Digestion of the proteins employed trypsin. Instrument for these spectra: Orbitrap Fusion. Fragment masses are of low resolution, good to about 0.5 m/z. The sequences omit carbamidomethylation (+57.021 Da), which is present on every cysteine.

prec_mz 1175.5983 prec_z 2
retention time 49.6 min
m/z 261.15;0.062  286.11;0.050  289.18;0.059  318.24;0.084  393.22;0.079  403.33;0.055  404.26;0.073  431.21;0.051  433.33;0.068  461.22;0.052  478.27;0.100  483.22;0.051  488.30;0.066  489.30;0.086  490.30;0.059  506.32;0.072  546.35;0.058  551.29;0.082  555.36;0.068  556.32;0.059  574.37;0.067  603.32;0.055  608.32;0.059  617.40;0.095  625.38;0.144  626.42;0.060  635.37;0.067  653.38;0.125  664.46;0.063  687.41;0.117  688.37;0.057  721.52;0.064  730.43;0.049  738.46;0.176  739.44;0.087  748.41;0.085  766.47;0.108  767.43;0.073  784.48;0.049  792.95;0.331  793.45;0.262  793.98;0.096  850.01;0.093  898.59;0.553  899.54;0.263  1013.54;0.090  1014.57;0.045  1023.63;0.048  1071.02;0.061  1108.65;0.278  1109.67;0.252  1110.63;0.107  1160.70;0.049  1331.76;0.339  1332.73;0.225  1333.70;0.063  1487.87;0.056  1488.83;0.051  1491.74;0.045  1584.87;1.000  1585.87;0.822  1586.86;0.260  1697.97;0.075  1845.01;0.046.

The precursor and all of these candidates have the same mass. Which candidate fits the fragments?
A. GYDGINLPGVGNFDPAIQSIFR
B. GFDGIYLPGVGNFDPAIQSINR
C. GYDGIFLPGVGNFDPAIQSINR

C, GYDGIFLPGVGNFDPAIQSINR.

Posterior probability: 99%
Labelled peaks:
y2+	289.18
b3-H2O+	318.24
b4+	393.22
a5+	478.27
b5-H2O+	488.30
y4+	489.30
b5+	506.32
y5+	617.40
a6+	625.38
b6-H2O+	635.37
b6+	653.38
y6+	730.43
a7+	738.46
b7-H2O+	748.41
b7+	766.47
y7-NH3+	784.48
y15++	792.95
y8+	898.59
y8+ isotope	899.54
y9+	1013.54
y9+ isotope	1014.57
y10+	1160.70
y12+	1331.76
y12+ isotope	1332.73
y14+	1487.87
y14+ isotope	1488.83
y15+	1584.87
y15+ isotope	1585.87
y16+	1697.97